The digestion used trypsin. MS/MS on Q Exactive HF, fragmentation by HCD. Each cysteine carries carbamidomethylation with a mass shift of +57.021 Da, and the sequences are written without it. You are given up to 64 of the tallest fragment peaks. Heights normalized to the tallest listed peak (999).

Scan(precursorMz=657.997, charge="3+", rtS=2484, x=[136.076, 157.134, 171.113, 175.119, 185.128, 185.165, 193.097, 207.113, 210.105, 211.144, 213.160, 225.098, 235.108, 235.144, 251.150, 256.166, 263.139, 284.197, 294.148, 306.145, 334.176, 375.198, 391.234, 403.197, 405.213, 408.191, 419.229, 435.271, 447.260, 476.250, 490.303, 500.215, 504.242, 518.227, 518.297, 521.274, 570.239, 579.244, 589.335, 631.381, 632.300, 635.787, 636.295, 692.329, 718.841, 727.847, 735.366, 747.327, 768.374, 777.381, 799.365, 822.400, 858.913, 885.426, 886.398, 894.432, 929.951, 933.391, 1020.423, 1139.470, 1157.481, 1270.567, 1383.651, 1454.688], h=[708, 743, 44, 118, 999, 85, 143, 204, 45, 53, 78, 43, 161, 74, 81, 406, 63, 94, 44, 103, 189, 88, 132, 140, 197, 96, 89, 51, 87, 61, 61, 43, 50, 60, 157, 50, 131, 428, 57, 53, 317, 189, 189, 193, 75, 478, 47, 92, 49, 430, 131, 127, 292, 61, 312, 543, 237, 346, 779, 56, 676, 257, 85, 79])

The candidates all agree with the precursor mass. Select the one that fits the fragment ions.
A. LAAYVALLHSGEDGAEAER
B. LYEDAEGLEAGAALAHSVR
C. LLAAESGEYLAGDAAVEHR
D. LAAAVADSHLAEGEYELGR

Option A, LAAYVALLHSGEDGAEAER. Matching b and y ions: 24 for A, 2 for B, 2 for C and 6 for D.

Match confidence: 99%
Assignments: 136.076 -> imm(Y), 157.134 -> a_2, 171.113 -> VA internal, 175.119 -> y_1, 185.128 -> b_2, 207.113 -> AY-CO internal, 225.098 -> HS internal, 235.108 -> AY internal, 235.144 -> YV-CO internal, 251.150 -> LH internal, 256.166 -> b_3, 263.139 -> YV internal, 284.197 -> VAL internal, 306.145 -> AAY internal, 334.176 -> AYV internal, 375.198 -> y_3, 391.234 -> a_4, 405.213 -> AAYV internal, 419.229 -> b_4, 435.271 -> ALLH internal, 447.260 -> YVAL internal, 490.303 -> a_5, 504.242 -> y_4, 518.297 -> b_5, 570.239 -> y_11-H2O^2, 579.244 -> y_11^2, 589.335 -> b_6, 632.300 -> y_6, 635.787 -> y_12^2, 692.329 -> y_13^2, 718.841 -> y_14-H2O^2, 727.847 -> y_14^2, 747.327 -> y_7, 768.374 -> y_15-H2O^2, 777.381 -> y_15^2, 858.913 -> y_16^2, 885.426 -> y_17-H2O^2, 894.432 -> y_17^2, 929.951 -> y_18^2, 933.391 -> y_9, 1020.423 -> y_10, 1139.470 -> y_11-H2O, 1157.481 -> y_11, 1270.567 -> y_12, 1383.651 -> y_13, 1454.688 -> y_14